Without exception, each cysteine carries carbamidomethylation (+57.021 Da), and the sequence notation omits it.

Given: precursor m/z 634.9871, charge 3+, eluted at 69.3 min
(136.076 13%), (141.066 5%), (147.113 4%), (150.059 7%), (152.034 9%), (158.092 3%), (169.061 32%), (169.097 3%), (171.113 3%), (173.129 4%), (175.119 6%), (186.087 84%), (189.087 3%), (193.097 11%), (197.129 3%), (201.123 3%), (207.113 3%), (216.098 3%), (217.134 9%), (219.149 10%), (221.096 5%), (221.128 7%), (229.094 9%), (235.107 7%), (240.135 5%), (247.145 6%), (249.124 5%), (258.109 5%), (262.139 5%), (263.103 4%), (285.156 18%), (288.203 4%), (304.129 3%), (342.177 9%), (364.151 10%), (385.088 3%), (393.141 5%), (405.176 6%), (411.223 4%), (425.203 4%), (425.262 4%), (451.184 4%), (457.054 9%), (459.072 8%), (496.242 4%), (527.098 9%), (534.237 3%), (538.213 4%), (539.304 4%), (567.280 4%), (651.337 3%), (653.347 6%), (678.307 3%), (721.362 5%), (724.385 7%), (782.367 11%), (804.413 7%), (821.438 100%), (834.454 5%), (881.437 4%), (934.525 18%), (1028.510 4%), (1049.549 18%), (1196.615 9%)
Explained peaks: 175.119 -> y1, 288.203 -> y2, 425.262 -> y3, 539.304 -> y4, 653.347 -> y5, 724.385 -> y6, 821.438 -> y7, 411.223 -> y7++, 934.525 -> y8, 1049.549 -> y9, 1196.615 -> y10, 186.087 -> b2, 285.156 -> b3, 804.413 -> y7-NH3, 169.061 -> b2-NH3, 158.092 -> a2, 169.097 -> int. PA, 189.087 -> int. ST, 207.113 -> int. FS-CO, 219.149 -> int. VF-CO, 221.128 -> int. TF-CO, 229.094 -> int. NN, 235.107 -> int. FS, 247.145 -> int. VF, 249.124 -> int. TF, 263.103 -> int. FD, 364.151 -> int. TFD, 451.184 -> int. STFD
Matches:
* GQVFSSTFDLPANNHIR (confident, 99%)
Modifications: none
Intensity explained: 66%
Protein's organism: Helicobacter pylori

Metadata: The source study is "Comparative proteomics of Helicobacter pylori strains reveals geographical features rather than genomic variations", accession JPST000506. The study profiles the whole proteomes of 7 Helicobacter pylori strains by LC-MS/MS. It searches the data against a non-redundant tryptic peptide database built from 52 sequenced H. pylori genomes, so that strains without a sequenced genome can also be analysed. Strains are clustered by proteome profile and compared with genome-based clustering, and phosphorylation sites are identified. The sample: organism: Helicobacter pylori. Digestion of the proteins employed trypsin.